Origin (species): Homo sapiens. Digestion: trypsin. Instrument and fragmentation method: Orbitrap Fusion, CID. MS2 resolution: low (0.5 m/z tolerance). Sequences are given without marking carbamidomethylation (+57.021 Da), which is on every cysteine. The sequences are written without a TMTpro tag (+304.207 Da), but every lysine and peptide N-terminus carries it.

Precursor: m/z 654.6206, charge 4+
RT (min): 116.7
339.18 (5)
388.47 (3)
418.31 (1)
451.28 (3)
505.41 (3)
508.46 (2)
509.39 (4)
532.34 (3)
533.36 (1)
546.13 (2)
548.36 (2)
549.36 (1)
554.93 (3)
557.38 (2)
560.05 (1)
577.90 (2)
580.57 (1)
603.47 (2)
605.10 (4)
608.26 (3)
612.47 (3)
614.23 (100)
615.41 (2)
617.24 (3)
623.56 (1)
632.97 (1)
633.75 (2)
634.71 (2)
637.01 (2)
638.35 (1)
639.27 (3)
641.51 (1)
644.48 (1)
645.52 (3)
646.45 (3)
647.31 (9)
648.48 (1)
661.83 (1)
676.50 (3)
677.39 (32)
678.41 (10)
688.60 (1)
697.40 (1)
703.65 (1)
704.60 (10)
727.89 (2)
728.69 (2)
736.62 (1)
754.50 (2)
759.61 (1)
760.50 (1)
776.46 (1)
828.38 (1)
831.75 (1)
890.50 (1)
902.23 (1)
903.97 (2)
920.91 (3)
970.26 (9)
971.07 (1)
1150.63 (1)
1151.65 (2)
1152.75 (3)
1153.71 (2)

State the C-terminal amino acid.
K, that is, lysine.

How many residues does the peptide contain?
Length: 14 residues.

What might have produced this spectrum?
WQETCVDAIKVPEK [99%]

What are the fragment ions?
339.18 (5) y3 2+
388.47 (3) ?
418.31 (1) ?
451.28 (3) y1
505.41 (3) ?
508.46 (2) ?
509.39 (4) ?
532.34 (3) ?
533.36 (1) ?
546.13 (2) ?
548.36 (2) ?
549.36 (1) ?
554.93 (3) ?
557.38 (2) ?
560.05 (1) ?
577.90 (2) ?
580.57 (1) ?
603.47 (2) ?
605.10 (4) y5 2+
608.26 (3) ?
612.47 (3) b7 2+
614.23 (100) b10 3+
615.41 (2) ?
617.24 (3) ?
623.56 (1) ?
632.97 (1) ?
633.75 (2) ?
634.71 (2) ?
637.01 (2) ?
638.35 (1) ?
639.27 (3) ?
641.51 (1) ?
644.48 (1) ?
645.52 (3) ?
646.45 (3) ?
647.31 (9) b8 2+ or b11 3+
648.48 (1) ?
661.83 (1) ?
676.50 (3) ?
677.39 (32) y3
678.41 (10) y3 isotope
688.60 (1) ?
697.40 (1) ?
703.65 (1) ?
704.60 (10) b9 2+
727.89 (2) ?
728.69 (2) ?
736.62 (1) ?
754.50 (2) ?
759.61 (1) ?
760.50 (1) ?
776.46 (1) ?
828.38 (1) ?
831.75 (1) ?
890.50 (1) ?
902.23 (1) ?
903.97 (2) ?
920.91 (3) ?
970.26 (9) b11 2+
971.07 (1) ?
1150.63 (1) ?
1151.65 (2) ?
1152.75 (3) ?
1153.71 (2) ?